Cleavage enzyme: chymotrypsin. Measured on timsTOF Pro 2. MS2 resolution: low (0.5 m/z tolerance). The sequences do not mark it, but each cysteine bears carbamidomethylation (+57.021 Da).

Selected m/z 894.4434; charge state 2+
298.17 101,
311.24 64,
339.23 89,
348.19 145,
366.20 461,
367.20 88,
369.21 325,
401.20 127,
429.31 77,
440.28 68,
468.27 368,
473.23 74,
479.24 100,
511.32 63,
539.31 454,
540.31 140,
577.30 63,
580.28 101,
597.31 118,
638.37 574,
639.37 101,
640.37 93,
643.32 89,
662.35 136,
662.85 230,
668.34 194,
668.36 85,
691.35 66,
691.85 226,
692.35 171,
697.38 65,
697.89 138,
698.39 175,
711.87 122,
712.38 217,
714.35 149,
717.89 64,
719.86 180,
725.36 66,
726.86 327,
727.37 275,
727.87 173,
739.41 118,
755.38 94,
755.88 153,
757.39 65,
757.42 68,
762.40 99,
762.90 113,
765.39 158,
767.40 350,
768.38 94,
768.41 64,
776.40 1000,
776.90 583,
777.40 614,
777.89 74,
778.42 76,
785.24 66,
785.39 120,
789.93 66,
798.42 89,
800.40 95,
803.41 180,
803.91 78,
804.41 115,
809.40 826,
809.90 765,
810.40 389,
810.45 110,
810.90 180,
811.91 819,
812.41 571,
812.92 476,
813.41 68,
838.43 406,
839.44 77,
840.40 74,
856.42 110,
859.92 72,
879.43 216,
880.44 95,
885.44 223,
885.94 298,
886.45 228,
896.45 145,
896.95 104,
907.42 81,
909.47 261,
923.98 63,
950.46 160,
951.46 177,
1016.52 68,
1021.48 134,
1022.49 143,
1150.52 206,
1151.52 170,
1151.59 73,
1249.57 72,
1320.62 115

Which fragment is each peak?
311.24	a4
339.23	b4
348.19	y3-H2O
366.20	y3
367.20	y3 M+1
440.28	a5
468.27	b5
539.31	b6
540.31	b6 M+1
580.28	y5
638.37	b7
639.37	b7 M+1
725.36	y14^2+
739.41	a8
765.39	y7
767.40	b8
768.38	b8 M+1
776.40	b16^2+
809.40	y16^2+
811.91	b17^2+
838.43	b9
839.44	b9 M+1
879.43	y8
880.44	y8 M+1
885.44	p-H2O^2+
909.47	b10
950.46	y9
1021.48	y10
1150.52	y11
1151.52	y11 M+1
1151.59	b12
1249.57	y12
1320.62	y13

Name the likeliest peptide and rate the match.
1. GLPAEAVEAANKGDVEAF | 0.99

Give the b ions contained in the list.
b4, b5, b6, b7, b8, b9, b10, b12, b16 and b17.

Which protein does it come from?
Proteasomal ubiquitin receptor ADRM1 (ADRM1, Q16186), residues 360 to 377.

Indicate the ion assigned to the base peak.
It is b16^2+ at m/z 776.40: the first 16 residues (GLPAEAVEAANKGDVE), charge 2+.

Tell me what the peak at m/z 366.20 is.
Peak m/z 366.20 -> y3: the last 3 residues (EAF), charge 1+.